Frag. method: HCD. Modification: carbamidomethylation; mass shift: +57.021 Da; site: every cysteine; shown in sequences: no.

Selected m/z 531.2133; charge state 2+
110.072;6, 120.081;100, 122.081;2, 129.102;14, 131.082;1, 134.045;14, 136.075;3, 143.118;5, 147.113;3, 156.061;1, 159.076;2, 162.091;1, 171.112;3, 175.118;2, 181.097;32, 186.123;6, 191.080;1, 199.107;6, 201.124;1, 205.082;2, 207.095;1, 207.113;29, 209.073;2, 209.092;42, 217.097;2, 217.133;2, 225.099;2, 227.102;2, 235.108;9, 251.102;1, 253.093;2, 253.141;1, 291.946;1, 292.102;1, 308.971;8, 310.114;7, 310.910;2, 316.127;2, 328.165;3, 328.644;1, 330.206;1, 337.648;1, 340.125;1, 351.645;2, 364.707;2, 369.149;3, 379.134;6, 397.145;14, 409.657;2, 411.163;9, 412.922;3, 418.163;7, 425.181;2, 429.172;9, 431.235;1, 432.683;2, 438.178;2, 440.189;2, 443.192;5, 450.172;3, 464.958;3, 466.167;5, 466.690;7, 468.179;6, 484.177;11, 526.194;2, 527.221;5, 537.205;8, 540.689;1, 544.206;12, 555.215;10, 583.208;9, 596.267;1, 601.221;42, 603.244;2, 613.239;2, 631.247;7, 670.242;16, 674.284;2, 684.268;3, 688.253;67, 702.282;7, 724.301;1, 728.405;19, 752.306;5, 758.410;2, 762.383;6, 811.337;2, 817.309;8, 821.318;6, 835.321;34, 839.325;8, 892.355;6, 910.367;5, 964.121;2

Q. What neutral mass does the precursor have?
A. 1060.412 Da; that is (m/z − 1.00728) times 2.

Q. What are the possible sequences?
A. EPFSGDHSAD, very strong

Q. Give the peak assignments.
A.
110.07,imm H
120.08,imm F
131.08,SA-CO internal
134.05,y1
159.08,SA internal
199.11,a2
205.08,y2
207.11,FS-CO internal
209.09,b2-H2O
217.10,FS-H2O internal
225.10,HS internal
227.10,b2
235.11,FS internal
253.09,DH internal
310.11,GDH internal
340.13,DHS internal
397.15,SGDH internal
411.16,y4-H2O
418.16,y8^2
429.17,y4
443.19,b4-H2O
466.69,y9^2
526.19,y5-H2O
583.21,y6-H2O
601.22,y6
670.24,y7-H2O
688.25,y7
752.31,b7-H2O
817.31,y8-H2O
835.32,y8
839.33,b8-H2O
910.37,b9-H2O

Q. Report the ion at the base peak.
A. The m/z 120.081 peak is imm F, meaning the immonium ion of phenylalanine.

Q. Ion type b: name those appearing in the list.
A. b2.